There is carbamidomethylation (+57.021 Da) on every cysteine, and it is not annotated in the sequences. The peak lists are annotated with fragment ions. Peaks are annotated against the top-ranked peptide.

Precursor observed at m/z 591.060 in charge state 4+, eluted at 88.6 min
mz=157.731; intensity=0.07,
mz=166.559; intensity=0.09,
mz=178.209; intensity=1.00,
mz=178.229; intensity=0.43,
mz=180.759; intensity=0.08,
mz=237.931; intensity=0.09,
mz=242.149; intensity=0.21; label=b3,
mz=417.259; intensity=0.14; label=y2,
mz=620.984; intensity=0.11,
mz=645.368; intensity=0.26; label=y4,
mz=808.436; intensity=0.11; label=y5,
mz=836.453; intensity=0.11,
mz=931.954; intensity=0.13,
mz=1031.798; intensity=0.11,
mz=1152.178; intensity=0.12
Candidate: AGLLQQALEHYTDLYDIK(+114.04)R
Chance of being right: 0.60
Alternatives: something unlisted 0.40
Observed mass: 2360.211 Da

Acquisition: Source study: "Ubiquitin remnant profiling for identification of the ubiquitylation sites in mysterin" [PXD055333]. Organism: Homo sapiens. The sample: strain: HEK293T; material: cells; genotype: mysterin RING finger mutant (H4014N) overexpression; extract: K-ε-GG ubiquitin remnant peptide enrichment. Protease used: trypsin. Spectra were acquired by HCD fragmentation; the instrument was Orbitrap Fusion Lumos.